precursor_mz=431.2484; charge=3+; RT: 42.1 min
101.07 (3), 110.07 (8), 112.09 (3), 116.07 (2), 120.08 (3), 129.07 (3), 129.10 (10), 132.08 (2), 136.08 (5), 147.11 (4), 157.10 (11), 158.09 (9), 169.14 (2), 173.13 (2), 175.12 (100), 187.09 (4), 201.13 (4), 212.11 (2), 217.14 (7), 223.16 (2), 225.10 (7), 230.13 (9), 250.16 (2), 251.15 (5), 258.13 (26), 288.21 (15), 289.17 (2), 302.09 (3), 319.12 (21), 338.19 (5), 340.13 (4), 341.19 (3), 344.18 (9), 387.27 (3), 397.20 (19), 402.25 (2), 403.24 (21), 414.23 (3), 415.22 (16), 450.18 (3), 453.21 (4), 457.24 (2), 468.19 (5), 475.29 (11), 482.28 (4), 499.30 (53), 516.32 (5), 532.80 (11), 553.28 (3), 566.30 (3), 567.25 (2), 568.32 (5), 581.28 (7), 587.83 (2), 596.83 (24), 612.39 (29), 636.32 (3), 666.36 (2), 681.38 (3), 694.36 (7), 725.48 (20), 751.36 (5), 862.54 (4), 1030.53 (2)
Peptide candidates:
1) VGAN(deam)SHLLPINR | confident
PTMs: deamidation on N4
Elemental formula: C56H94N18O17
Calculated monoisotopic mass: 1290.7044 Da
Precursor error: +14.6 ppm
Intensity explained: 59%
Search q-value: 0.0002
Residues the ladder does not order: none
Fragment annotation:
175.12 y1 +R
289.17 y2 +N
402.25 y3 +I
499.30 y4 +P
250.16 y4 2+
612.39 y5 +L
725.48 y6 +L
862.54 y7 +H
475.29 y8 2+ +S
532.80 y9 2+ +N(deam)
568.32 y10 2+ +A
596.83 y11 2+ +G
157.10 b2 +VG
567.25 b6
158.09 y1-NH3
482.28 y4-NH3
587.83 y11-H2O 2+
129.10 a2
101.07 int GA-CO
129.07 int GA
223.16 int HL-CO
225.10 int SH
251.15 int HL
338.19 int SHL
340.13 int N(deam)SH
453.21 int N(deam)SHL
110.07 Imm-H
112.09 Imm-R-NH3

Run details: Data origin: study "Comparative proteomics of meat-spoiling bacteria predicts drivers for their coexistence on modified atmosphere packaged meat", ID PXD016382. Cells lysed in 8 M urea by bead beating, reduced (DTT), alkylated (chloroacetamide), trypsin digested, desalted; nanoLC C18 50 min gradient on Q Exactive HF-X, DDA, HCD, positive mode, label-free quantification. Sample details: material: bacterial cells; medium: meat simulation medium; time: exponential growth phase. Proteins were digested with trypsin. The mass spectrometer used was Q Exactive HF-X, with HCD as the fragmentation method.